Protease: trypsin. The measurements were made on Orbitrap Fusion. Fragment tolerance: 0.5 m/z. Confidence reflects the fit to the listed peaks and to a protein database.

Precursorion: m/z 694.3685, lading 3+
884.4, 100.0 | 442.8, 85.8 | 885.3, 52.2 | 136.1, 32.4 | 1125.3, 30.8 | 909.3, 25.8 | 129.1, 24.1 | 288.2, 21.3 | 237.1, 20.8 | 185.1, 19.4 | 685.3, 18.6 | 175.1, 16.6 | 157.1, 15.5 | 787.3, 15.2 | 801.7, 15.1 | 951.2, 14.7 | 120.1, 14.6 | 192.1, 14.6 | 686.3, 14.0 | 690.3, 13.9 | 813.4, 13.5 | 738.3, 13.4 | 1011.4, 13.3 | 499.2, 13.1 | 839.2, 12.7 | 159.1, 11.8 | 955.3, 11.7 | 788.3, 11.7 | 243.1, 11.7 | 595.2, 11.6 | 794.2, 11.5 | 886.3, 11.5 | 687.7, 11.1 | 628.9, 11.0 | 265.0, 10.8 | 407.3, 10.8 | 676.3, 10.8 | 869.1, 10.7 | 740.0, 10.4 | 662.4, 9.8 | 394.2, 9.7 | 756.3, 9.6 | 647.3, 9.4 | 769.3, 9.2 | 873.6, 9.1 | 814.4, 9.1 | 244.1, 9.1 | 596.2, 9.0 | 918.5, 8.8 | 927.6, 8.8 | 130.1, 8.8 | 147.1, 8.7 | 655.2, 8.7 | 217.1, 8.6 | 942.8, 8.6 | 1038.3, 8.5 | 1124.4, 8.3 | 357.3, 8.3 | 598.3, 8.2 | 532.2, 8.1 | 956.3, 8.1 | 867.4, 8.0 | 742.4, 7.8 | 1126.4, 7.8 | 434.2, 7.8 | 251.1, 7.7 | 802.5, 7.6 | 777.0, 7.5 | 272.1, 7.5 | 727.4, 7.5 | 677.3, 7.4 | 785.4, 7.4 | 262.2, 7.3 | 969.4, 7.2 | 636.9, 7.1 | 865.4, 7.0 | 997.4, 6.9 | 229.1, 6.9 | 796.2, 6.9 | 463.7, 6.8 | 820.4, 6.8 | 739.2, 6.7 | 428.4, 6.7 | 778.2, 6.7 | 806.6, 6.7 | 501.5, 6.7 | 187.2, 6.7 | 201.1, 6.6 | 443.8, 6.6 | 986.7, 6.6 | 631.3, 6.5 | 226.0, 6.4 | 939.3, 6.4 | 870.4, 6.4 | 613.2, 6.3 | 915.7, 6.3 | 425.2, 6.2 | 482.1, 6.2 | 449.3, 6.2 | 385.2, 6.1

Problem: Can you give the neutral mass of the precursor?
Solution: 2080.084 Da, obtained as 3 × (m/z − 1.00728).

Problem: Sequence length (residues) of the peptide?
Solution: A total of 21 residues.

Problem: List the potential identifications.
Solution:
- SALKQDVAALEAPPTGGNVDK (99%)

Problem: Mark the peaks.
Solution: 129.1 -> y1-H2O, 147.1 -> y1, 159.1 -> b2, 262.2 -> y2, 272.1 -> b3, 394.2 -> y8++, 407.3 -> b8++, 442.8 -> b9++ or y9++, 499.2 -> b10++, 532.2 -> y5, 690.3 -> y7, 742.4 -> b7, 785.4 -> a8, 787.3 -> y8, 813.4 -> b8, 814.4 -> b8 isotope, 867.4 -> b9-NH3 or y9-NH3, 884.4 -> y9, 885.3 -> y9 isotope